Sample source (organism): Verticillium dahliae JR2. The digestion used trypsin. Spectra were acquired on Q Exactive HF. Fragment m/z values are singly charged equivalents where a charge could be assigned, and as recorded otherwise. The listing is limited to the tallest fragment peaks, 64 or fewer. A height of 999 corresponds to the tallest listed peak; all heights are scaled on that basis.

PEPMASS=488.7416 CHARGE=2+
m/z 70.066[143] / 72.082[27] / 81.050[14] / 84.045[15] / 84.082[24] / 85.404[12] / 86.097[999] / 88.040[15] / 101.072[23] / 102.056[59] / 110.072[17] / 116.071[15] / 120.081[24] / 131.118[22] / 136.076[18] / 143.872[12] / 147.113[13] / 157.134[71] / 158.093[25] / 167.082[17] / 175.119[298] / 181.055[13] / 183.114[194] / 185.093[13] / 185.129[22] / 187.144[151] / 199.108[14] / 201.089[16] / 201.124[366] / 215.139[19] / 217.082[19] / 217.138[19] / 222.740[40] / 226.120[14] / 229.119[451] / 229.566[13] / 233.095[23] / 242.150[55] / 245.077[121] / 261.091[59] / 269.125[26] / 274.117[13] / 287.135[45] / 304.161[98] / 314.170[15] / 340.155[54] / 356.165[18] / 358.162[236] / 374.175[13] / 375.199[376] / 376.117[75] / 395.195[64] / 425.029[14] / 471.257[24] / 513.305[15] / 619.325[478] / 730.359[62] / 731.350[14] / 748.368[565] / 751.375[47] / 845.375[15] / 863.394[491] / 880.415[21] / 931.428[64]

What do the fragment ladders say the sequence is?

Neutral mass 975.469 Da (precursor m/z 488.7416, 2+).

y-ion series, C-terminus onward, starting at 19.018 (water plus a proton):
y1 175.119: +156.101 = R
y2 304.161: +129.042 = E
y3 375.199: +71.038 = A
y5 619.325: +244.126 = a gap that fits F + P, or L/I + M (order open)
y6 748.368: +129.043 = E
y7 863.394: +115.026 = D
End of the y ladder to MH+: 113.08 = L/I

b-ion ladder, read starting at the N-terminus, from a single proton (1.007):
b2 229.119: +228.112 = a gap that fits D + L/I, or E + V, or M + P (order open)
b3 358.162: +129.043 = E

Result: LDE<244.126>AER, incomplete where a mass is shown. Each L may be isoleucine.

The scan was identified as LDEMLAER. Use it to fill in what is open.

- ML: calculated 244.125, observed 244.126
Whole peptide: calculated 975.470 Da, measured 975.469.

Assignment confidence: secure
Annotated peaks: 86.097: immonium L/I, 748.368: y6, 863.394: y7, 619.325: y5, 229.119: b2, 375.199: y3, 201.124: a2, 175.119: y1, 358.162: b3, 245.077: int(DE), 304.161: y2, 376.117: int(DEM), 157.134: int(LA-CO), 730.359: y6-H2O, 261.091: int(EM), 102.056: immonium E, 340.155: b3-H2O, 287.135: y2-NH3, 158.093: y1-NH3, 471.257: y4-NH3, 233.095: int(EM-CO), 185.129: int(LA), 217.082: int(DE-CO), 356.165: int(EML-H2O), 201.089: int(AE), 314.170: int(LAE), 84.045: immonium E-H2O, 88.040: immonium D, 374.175: int(EML)